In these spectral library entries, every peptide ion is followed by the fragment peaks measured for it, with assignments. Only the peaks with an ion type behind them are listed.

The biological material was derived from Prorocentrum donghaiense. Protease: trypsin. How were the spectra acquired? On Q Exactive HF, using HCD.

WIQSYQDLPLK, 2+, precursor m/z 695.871
272.175  100 [a2+]
357.249  53 [y3+]
159.092  45 [immonium W]
963.504  22 [y8+]
147.113  21 [y1+]
101.071  17 [immonium Q]
470.330  17 [y4+]
129.102  16 [y1-H2O+]
300.170  16 [b2+]
136.075  15 [immonium Y]
1091.569  15 [y9+]
1074.550  11 [y9-NH3+]
130.086  6 [y1-NH3+]
244.092  6 [int(QD)]
260.197  5 [y2+]
211.145  5 [int(LP)]
183.149  4 [int(LP-CO)]
1204.661  4 [y10+]
242.148  4 [int(IQ)]
876.471  4 [y7+]
585.360  3 [y5+]
494.189  3 [int(SYQD)]
Confidence: 99%

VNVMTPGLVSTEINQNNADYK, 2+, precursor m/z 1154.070
214.118  100 [b2+]
313.186  63 [b3+]
268.165  25 [int(PGL)]
1762.862  24 [y16+]
1396.634  22 [y12+]
310.175  19 [y2+]
966.424  18 [y8+]
367.233  15 [int(PGLV)]
446.205  14 [int(NVMT)]
545.274  13 [b5+]
186.123  13 [a2+]
233.095  11 [int(MT)]
724.325  11 [y6+]
1495.699  10 [y13+]
314.152  10 [int(VMT-H2O)]
1079.510  10 [y9+]
155.081  9 [int(PG)]
332.163  9 [int(VMT)]
528.250  9 [b5-NH3+]
527.263  9 [b5-H2O+]
369.212  8 [int(TPGL)]
345.159  8 [int(NVM)]
147.112  8 [y1+]
129.102  7 [y1-H2O+]
610.282  7 [y5+]
1309.594  6 [y11+]
1208.555  6 [y10+]
197.092  6 [b2-NH3+]
444.229  6 [b4+]
231.117  6 [int(VM)]
479.211  6 [y4-NH3+]
425.199  6 [y3+]
136.075  6 [immonium Y]
852.383  5 [y7+]
285.191  5 [a3+]
1745.836  5 [y16-NH3+]
104.053  5 [immonium M]
496.237  5 [y4+]
881.930  5 [y16++]
215.085  4 [int(MT-H2O)]
1379.607  4 [y12-NH3+]
Confidence: 99%

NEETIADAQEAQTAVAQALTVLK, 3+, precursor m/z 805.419
244.092  100 [b2+]
843.529  67 [y8+]
942.598  52 [y9+]
456.170  50 [b4-H2O+]
460.312  46 [y4+]
200.103  44 [int(AQ)]
147.112  43 [y1+]
373.135  42 [b3+]
216.098  41 [a2+]
474.183  40 [b4+]
569.258  38 [b5-H2O+]
102.055  32 [immonium E]
1114.683  31 [y11+]
644.432  30 [y6+]
101.071  30 [immonium Q]
772.492  30 [y7+]
1013.637  29 [y10+]
260.196  27 [y2+]
129.102  25 [y1-H2O+]
258.108  25 [int(QE)]
226.082  25 [b2-H2O+]
329.143  24 [int(AQE)]
573.397  22 [y5+]
130.086  20 [y1-NH3+]
587.265  18 [b5+]
359.266  17 [y3+]
773.328  16 [b7+]
658.304  15 [b6+]
1242.734  14 [y12+]
187.071  13 [int(AD)]
143.118  12 [int(AV-CO)]
173.092  12 [int(TA)]
1225.715  12 [y12-NH3+]
212.103  12 [int(QT-H2O)]
1101.459  11 [b10+]
444.173  11 [int(DAQE)]
386.166  11 [int(ADAQ)]
227.065  11 [b2-NH3+]
315.130  10 [int(DAQ)]
230.113  10 [int(QT)]
1313.786  10 [y13+]
171.112  9 [int(AV)]
201.123  9 [int(TV)]
972.425  9 [b9+]
215.138  8 [int(TI)]
844.367  8 [b8+]
Confidence: 99%

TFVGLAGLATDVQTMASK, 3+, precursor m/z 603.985
221.128  100 [a2+]
249.123  43 [b2+]
120.081  31 [immonium F]
537.269  23 [y5+]
665.326  20 [y6+]
234.144  18 [y2+]
101.071  17 [immonium Q]
764.393  16 [y7+]
980.468  15 [y9+]
305.182  15 [y3+]
143.118  12 [int(GL-CO)]
628.344  11 [b7-H2O+]
879.419  11 [y8+]
171.112  11 [int(GL)]
436.222  11 [y4+]
129.102  10 [y1-H2O+]
242.150  9 [int(GLA)]
648.298  6 [y6-NH3+]
646.355  6 [b7+]
217.082  6 [int(TD)]
299.170  6 [int(GLAG)]
147.112  5 [y1+]
189.088  4 [int(TD-CO)]
1033.490  4 [y10-H2O+]
741.428  4 [b8-H2O+]
270.180  4 [int(VGL)]
500.287  4 [b5-H2O+]
647.321  4 [y6-H2O+]
173.092  3 [int(AT)]
228.133  3 [int(VQ)]
Confidence: 99%